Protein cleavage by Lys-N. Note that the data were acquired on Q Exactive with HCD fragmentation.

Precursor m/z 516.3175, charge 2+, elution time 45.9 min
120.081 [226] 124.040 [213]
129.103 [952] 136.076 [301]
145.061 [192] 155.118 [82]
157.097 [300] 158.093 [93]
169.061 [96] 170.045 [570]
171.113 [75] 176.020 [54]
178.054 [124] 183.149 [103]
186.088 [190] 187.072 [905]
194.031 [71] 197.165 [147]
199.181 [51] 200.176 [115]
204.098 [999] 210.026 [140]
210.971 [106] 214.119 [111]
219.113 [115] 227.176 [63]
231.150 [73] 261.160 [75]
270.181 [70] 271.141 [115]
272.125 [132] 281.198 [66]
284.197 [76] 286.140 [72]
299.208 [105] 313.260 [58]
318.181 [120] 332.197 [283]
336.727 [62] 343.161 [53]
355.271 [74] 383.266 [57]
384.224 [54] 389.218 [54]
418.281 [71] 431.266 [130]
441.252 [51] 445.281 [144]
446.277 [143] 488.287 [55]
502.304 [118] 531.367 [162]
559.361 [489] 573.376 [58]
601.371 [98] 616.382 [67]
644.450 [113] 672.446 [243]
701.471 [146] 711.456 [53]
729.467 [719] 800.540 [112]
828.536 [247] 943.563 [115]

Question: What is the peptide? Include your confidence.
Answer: KVAFLLGVNA (99%)

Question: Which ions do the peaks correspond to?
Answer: 120.08 F immonium, 186.09 y2-H2O, 187.07 y2-NH3, 200.18 a2, 204.10 y2, 270.18 int LGV, 271.14 int GVN, 281.20 b3-H2O, 284.20 int LLG, 286.14 y3-NH3, 299.21 b3, 318.18 int VAF, 332.20 int AFL, 336.73 b6 2+, 343.16 y4-NH3, 383.27 int LLGV, 384.22 int LGVN, 418.28 a4, 431.27 int VAFL, 445.28 int AFLL, 446.28 b4, 531.37 a5, 559.36 b5, 644.45 a6, 672.45 b6, 701.47 a7, 711.46 b7-H2O, 729.47 b7, 800.54 a8, 828.54 b8

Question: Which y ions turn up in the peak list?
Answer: y2.

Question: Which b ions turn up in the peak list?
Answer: b3, b4, b5, b6, b7 and b8.

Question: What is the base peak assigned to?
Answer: m/z 204.098 represents y2, namely the last 2 residues (NA), charge 1+.

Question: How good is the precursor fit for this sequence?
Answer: m/z calculated: 516.3160. Resulting error: +2.8 ppm.